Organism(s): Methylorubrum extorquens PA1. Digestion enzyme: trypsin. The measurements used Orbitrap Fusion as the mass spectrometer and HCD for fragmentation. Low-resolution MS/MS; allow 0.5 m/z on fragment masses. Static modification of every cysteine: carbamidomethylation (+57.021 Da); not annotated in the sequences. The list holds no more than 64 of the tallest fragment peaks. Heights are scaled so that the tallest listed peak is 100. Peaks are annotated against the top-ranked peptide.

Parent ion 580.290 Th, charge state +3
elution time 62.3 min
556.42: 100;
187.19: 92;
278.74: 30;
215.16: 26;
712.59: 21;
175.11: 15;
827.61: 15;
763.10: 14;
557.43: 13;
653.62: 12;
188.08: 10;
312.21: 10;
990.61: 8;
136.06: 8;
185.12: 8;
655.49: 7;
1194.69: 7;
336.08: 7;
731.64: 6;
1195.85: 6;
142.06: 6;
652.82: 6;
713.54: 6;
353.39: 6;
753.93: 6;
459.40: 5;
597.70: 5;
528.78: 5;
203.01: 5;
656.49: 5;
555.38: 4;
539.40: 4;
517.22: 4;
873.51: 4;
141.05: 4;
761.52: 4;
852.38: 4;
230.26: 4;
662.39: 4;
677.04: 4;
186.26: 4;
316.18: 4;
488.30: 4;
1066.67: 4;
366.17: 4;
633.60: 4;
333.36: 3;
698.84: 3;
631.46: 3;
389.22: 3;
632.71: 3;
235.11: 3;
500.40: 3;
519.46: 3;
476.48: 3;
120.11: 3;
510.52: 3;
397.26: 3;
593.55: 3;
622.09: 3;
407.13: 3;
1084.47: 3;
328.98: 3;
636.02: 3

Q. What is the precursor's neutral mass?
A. 1737.848 Da, which is the difference m/z − 1.00728 multiplied by 3.

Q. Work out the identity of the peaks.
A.
120.11,imm F
136.06,imm Y
175.11,y1
187.19,a2
215.16,b2
278.74,y4^2
312.21,y2
316.18,b3
459.40,y3
539.40,y4-17
556.42,y4
557.43,y4 iso1
655.49,y5
712.59,y6 or y12^2
763.10,y13^2
827.61,y7
990.61,y8
1084.47,b10
1194.69,y10
1195.85,y10 iso1

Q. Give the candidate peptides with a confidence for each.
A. TLTTQGFYDGVPFHR
Estimated confidence: very strong, 99%

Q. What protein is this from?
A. Peptidyl-prolyl cis-trans isomerase (ppiB, A0A1S1P3R2), residues 35 to 49.

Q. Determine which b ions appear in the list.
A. b2, b3 and b10.

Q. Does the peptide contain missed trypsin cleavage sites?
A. Count: 0.